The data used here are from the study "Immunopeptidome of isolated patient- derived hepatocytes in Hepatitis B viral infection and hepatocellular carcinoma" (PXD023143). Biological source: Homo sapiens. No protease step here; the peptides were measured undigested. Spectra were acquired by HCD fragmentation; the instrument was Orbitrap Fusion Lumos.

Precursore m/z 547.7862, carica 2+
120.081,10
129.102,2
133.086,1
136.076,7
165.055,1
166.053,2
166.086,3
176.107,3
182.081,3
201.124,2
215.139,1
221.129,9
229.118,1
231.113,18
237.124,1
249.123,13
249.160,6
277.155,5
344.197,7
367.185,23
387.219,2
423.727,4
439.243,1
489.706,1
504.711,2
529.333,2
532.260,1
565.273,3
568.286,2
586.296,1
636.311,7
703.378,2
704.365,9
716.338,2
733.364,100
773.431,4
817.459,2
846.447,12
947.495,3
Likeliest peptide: FTIPANREF
Posterior probability: 0.99
Elemental formula: C51H75N13O14
Theoretical neutral mass: 1093.5556 Da
Mass error: +2.0 ppm
Source protein: Complement C3 (C3, P01024)
Position in protein: 88-96
Precursor neutral mass: 1093.558 Da
Residues the ladder does not order: N6-E8
Annotated peaks:
166.086: y1
565.273: y4
636.311: y5
733.364: y6
367.185: y6(2+)
846.447: y7
423.727: y7(2+)
947.495: y8
249.123: b2
716.338: y6-17
231.113: b2-18
344.197: b3-18
221.129: a2
215.139: internal TI
439.243: internal PANR
568.286: internal PANRE
120.081: immonium F